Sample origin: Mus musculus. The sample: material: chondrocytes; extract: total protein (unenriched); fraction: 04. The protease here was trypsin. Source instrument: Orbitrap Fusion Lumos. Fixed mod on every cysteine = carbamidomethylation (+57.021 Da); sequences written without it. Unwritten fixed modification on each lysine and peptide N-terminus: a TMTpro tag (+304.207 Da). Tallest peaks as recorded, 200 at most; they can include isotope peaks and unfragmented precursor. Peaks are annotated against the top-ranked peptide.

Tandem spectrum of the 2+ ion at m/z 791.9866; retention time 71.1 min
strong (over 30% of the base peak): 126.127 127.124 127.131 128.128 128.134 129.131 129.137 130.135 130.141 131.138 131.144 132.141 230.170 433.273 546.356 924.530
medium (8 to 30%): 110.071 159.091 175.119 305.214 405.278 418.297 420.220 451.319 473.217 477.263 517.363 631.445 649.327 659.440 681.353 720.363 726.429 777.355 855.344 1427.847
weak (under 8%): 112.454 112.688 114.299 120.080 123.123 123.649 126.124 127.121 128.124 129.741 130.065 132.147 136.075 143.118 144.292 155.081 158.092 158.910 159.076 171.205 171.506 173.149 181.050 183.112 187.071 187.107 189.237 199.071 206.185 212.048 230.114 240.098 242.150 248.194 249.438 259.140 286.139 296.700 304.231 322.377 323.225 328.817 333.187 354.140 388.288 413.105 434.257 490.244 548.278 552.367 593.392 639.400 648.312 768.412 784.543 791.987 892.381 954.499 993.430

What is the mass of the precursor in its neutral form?
1581.959 Da, found by subtracting 1.00728 from the m/z and multiplying the difference by 2.

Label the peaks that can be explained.
tag reporter (126.12), tag reporter (126.13), tag reporter (127.12), tag reporter (127.12), tag reporter (127.13), tag reporter (128.12), tag reporter (128.13), tag reporter (128.13), tag reporter (129.13), tag reporter (129.14), tag reporter (130.14), tag reporter (130.14), tag reporter (131.14), tag reporter (131.14), tag reporter (132.14), tag reporter (132.15), PTS internal (286.14), cleaved tag (305.21), a1 (405.28), b1 (433.27), y1 (451.32), b2 (546.36), y2 (552.37), a3 (631.45), y3 (639.40), b3 (659.44), y4 (726.43), parent(2+) (791.99), y6 (924.53)

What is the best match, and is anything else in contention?
QLLPTSSTK, probability 0.99

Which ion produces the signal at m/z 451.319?
You are looking at y1 at m/z 451.319, which corresponds to the last residue (K), charge 1+.

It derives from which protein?
Isoform 2 of SLAIN motif-containing protein 2 (Slain2, Q8CI08-2), residues 471 to 479.

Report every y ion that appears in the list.
y1, y2, y3, y4 and y6.

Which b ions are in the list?
b1, b2 and b3.